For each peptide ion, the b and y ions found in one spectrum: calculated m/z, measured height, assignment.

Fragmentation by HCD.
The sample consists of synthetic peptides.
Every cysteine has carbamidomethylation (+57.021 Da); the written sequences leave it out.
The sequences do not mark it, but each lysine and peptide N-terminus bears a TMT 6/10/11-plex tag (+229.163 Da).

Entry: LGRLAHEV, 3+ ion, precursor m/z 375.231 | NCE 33
118.086 / 10 <y1>
278.692 / 14 <b3(2+)>
335.234 / 7 <b4(2+)>
343.254 / 3 <b1>
370.753 / 46 <b5(2+)>
384.188 / 1 <y3>
400.276 / 3 <b2>
439.282 / 100 <b6(2+)>
503.803 / 13 <b7(2+)>
556.377 / 1 <b3>
740.498 / 10 <b5>

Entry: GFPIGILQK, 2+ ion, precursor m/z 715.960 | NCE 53
287.192 / 100 <b1>
376.276 / 27 <y1>
434.260 / 66 <b2>
504.334 / 11 <y2>
531.313 / 9 <b3>
617.418 / 8 <y3>
644.397 / 8 <b4>
701.418 / 16 <b5>
787.524 / 3 <y5>
814.502 / 1 <b6>

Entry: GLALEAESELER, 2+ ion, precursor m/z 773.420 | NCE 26
175.119 / 100 <y1>
287.192 / 18 <b1>
304.162 / 5 <y2>
400.276 / 44 <b2>
417.246 / 43 <y3>
471.313 / 32 <b3>
584.397 / 36 <b4>
633.320 / 49 <y5>
713.440 / 56 <b5>
762.363 / 7 <y6>
784.477 / 20 <b6>
833.400 / 47 <y7>
913.519 / 48 <b7>
962.443 / 29 <y8>
1000.551 / 13 <b8>
1075.527 / 23 <y9>
1129.594 / 41 <b9>
1146.564 / 29 <y10>
1242.678 / 14 <b10>
1259.648 / 13 <y11>
1371.720 / 59 <b11>

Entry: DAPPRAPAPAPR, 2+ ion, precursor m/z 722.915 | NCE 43
175.119 / 18 <y1>
272.172 / 9 <y2>
343.209 / 1 <y3>
345.197 / 32 <b1>
416.234 / 19 <b2>
418.248 / 2 <y8(2+)>
440.262 / 5 <y4>
466.775 / 2 <y9(2+)>
503.288 / 4 <b8(2+)>
513.287 / 5 <b3>
515.301 / 17 <y10(2+)>
550.820 / 100 <y11(2+)>
587.333 / 6 <b10(2+)>
608.352 / 13 <y6>
635.859 / 1 <b11(2+)>
679.389 / 13 <y7>
766.441 / 2 <b5>
835.490 / 1 <y8>
932.542 / 2 <y9>
1005.568 / 2 <b8>
1100.632 / 3 <y11>
1173.658 / 2 <b10>

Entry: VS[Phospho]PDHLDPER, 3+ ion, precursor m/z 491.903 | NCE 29
175.119 / 49 <y1>
304.162 / 3 <y2>
329.239 / 3 <b1>
383.696 / 33 <y6(2+)>
401.214 / 100 <y3>
423.191 / 40 <b5(2+)>
441.209 / 2 <y7(2+)>
479.733 / 5 <b6(2+)>
489.736 / 27 <y8(2+)>
496.237 / 8 <b2>
516.241 / 35 <y4>
537.247 / 32 <b7(2+)>
585.773 / 2 <b8(2+)>
629.325 / 34 <y5>
650.295 / 2 <b9(2+)>
708.317 / 12 <b4>
766.384 / 4 <y6>
845.376 / 3 <b5>
881.411 / 2 <y7>

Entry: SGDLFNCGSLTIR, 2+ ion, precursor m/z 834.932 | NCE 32
175.119 / 43 <y1>
288.203 / 6 <y2>
317.202 / 15 <b1>
374.224 / 6 <b2>
389.251 / 6 <y3>
489.251 / 100 <b3>
502.335 / 3 <y4>
589.367 / 3 <y5>
602.335 / 22 <b4>
646.388 / 9 <y6>
749.403 / 23 <b5>
806.419 / 11 <y7>
863.446 / 18 <b6>
920.462 / 17 <y8>
1023.477 / 9 <b7>
1067.530 / 17 <y9>
1080.498 / 7 <b8>
1167.530 / 16 <b9>
1180.614 / 66 <y10>
1280.614 / 10 <b10>
1295.641 / 5 <y11>
1352.663 / 15 <y12>
1381.662 / 9 <b11>
1494.746 / 12 <b12>

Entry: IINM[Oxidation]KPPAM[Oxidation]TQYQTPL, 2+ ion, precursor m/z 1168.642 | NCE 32
229.155 / 100 <y2>
330.202 / 33 <y3>
343.254 / 46 <b1>
456.338 / 32 <b2>
458.261 / 3 <y4>
570.381 / 18 <b3>
670.412 / 23 <b8(2+)>
717.417 / 9 <b4>
743.930 / 15 <b9(2+)>
858.483 / 49 <b11(2+)>
940.015 / 95 <b12(2+)>
1004.044 / 81 <b13(2+)>
1054.568 / 72 <b14(2+)>
1074.675 / 58 <b5>
1171.727 / 4 <b6>
1262.609 / 17 <y11>
1339.817 / 6 <b8>
1486.853 / 3 <b9>

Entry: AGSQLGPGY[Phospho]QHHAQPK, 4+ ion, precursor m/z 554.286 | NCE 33
358.229 / 5 <b2>
376.276 / 10 <y1>
405.245 / 4 <y5(2+)>
445.261 / 12 <b3>
458.889 / 4 <y9(3+)>
473.328 / 37 <y2>
473.775 / 4 <y6(2+)>
491.240 / 74 <y10(3+)>
510.247 / 35 <y11(3+)>
547.942 / 4 <y12(3+)>
573.319 / 100 <b4>
601.387 / 5 <y3>
659.319 / 4 <y8(2+)>
672.424 / 9 <y4>
686.403 / 13 <b5>
687.829 / 24 <y9(2+)>
736.356 / 80 <y10(2+)>
743.425 / 25 <b6>
764.867 / 51 <y11(2+)>
809.483 / 4 <y5>
821.409 / 8 <y12(2+)>

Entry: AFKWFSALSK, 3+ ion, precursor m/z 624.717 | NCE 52
301.207 / 100 <b1>
376.276 / 39 <y1>
403.270 / 23 <b3(2+)>
448.276 / 44 <b2>
463.308 / 49 <y2>
496.310 / 16 <b4(2+)>
569.844 / 14 <b5(2+)>
576.392 / 21 <y3>
613.360 / 11 <b6(2+)>
647.429 / 18 <y4>
734.461 / 17 <y5>
805.534 / 10 <b3>
881.529 / 7 <y6>
991.613 / 3 <b4>
1067.609 / 4 <y7>